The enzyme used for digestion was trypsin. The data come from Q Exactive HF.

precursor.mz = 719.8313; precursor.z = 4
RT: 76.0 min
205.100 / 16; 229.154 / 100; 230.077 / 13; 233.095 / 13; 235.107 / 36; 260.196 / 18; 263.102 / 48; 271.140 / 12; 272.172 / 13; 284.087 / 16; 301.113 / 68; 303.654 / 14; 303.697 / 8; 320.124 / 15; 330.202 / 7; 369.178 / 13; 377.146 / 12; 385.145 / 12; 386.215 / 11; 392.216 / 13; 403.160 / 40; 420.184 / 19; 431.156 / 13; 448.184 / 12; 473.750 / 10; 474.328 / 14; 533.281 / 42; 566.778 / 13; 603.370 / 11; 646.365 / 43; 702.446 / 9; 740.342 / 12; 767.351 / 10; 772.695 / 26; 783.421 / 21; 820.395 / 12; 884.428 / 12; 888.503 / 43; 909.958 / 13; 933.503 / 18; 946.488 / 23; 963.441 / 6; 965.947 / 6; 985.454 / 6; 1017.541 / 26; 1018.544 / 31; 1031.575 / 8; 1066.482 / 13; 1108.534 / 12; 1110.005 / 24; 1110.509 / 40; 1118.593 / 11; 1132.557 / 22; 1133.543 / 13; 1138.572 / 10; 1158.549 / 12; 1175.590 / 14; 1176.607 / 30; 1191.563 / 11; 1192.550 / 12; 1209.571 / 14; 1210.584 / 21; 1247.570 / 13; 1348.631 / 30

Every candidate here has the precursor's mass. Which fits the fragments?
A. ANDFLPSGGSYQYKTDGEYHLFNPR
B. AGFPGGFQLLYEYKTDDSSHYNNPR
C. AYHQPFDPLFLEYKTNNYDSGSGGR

A; ANDFLPSGGSYQYKTDGEYHLFNPR. The b and y ion matches total 22 for A, 2 for B and 1 for C.

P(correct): 90%
Ions assigned: y2 (272.172), b3-NH3 (284.087), b3 (301.113), internal NDF (377.146), y3 (386.215), y6 2+ (392.216), a4 (420.184), b4-NH3 (431.156), b4 (448.184), y7 2+ (473.750), y4 (533.281), y9 2+ (566.778), y5 (646.365), y19 3+ (740.342), y20 3+ (772.695), y6 (783.421), y13 2+ (820.395), y14 2+ (884.428), y7 (946.488), y15 2+ (965.947), y18 2+ (1066.482), y19 2+ (1110.005), y19 2+ iso1 (1110.509), y9 (1132.557), y20 2+ (1158.549), y10 (1247.570), y11 (1348.631)